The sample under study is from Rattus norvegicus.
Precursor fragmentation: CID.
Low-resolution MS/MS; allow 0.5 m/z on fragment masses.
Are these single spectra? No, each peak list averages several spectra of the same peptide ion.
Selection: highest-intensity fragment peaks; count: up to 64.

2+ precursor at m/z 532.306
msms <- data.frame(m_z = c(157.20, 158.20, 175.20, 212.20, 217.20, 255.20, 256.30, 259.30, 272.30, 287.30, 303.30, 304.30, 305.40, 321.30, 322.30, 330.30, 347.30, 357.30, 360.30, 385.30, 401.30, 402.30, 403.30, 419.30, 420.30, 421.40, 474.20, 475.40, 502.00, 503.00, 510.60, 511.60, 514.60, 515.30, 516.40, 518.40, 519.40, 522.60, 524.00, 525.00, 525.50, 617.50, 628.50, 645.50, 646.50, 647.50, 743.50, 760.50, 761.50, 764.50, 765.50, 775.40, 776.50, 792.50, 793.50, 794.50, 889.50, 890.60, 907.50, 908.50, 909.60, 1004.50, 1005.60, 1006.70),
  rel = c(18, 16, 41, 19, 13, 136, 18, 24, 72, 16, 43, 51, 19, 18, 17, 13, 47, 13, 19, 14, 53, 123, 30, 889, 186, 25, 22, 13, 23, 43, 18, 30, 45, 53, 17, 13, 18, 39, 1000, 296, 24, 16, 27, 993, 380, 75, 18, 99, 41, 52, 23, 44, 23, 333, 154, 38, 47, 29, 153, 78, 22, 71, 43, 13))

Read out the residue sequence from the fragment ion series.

The uncharged mass of the precursor at m/z 532.306 (2+) is 1062.597 Da.

y series read C-terminus first; origin at water plus a proton (19.018):
y1 175.20: +156.18 = R
y2 272.30: +97.10 = P
y? 645.50: +373.20 = an unread stretch
y? 760.50: +115.00 = D
y? 907.50: +147.00 = F
Step from the final y ion to the whole peptide (MH+): 156.10 = R

b series from the N-terminal end, starting value H+ (1.007):
b2 304.30: +303.29 = a gap consistent with F + R, or M(+15.99) + R
b? 792.50: +488.20 = an unread stretch
Remaining mass between the last b ion and MH+ - H2O: 253.09 = a gap consistent with P + R

Together the steps give RFD<gap 373.20>PR, with each open stretch written as its mass.

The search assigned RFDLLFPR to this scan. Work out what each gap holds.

Gap 373.20 -> LLF (373.237)
Calculated mass 1062.597 Da; observed 1062.597 Da.

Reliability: secure
Peak identities: 175.20 = y1 | 272.30 = y2 | 645.50 = y5 | 760.50 = y6 | 907.50 = y7 | 304.30 = b2 | 792.50 = b6 | 255.20 = y2-NH3 | 775.40 = b6-NH3 | 764.50 = a6 | 402.30 = y3-NH3 or b3-NH3 | 419.30 = y3 or b3 | 646.50 = y5 isotope | 761.50 = y6 isotope | 776.50 = b6-NH3 isotope | 793.50 = b6 isotope | 908.50 = y7 isotope